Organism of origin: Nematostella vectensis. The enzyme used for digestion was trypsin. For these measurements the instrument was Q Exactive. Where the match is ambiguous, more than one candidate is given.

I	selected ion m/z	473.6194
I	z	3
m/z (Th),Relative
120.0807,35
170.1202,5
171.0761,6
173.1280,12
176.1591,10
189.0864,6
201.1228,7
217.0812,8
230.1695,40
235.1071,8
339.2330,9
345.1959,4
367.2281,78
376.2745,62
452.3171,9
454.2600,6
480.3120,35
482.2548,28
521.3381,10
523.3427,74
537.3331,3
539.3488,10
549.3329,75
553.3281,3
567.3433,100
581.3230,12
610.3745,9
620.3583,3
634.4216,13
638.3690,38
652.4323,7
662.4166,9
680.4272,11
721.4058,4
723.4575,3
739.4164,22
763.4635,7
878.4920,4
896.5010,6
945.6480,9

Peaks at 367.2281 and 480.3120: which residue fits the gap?
The two peaks differ by 113.0839; this matches leucine or isoleucine (L/I), residue mass 113.0841.

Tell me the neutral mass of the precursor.
That works out to 1417.836 Da: (m/z − 1.00728) × 3.

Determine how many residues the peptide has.
8 amino acid residues.

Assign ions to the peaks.
376.2745 (y1); 523.3427 (y2); 638.3690 (y3); 739.4164 (y4); 367.2281 (b1); 480.3120 (b2); 567.3433 (b3); 680.4272 (b4); 896.5010 (b6); 620.3583 (y3-18); 721.4058 (y4-18); 549.3329 (b3-18); 662.4166 (b4-18); 763.4635 (b5-18); 878.4920 (b6-18); 339.2330 (a1); 452.3171 (a2); 539.3488 (a3); 652.4323 (a4); 173.1280 (LS-28 internal); 189.0864 (TD-28 internal); 201.1228 (LS internal); 217.0812 (TD internal); 120.0807 (imm. F); 230.1695 (cleaved tag)

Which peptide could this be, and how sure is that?
[TMT6plex]-HLSLTDFK[TMT6plex]
How sure: 0.99
Not ruled out: nothing close

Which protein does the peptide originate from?
Large ribosomal subunit protein eL14 (NEMVEDRAFT_v1g244001, A7SAM6), residues 54 to 61.

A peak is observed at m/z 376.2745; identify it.
You are looking at y1 at m/z 376.2745, which corresponds to the last residue (K), charge 1+.

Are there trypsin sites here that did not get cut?
None.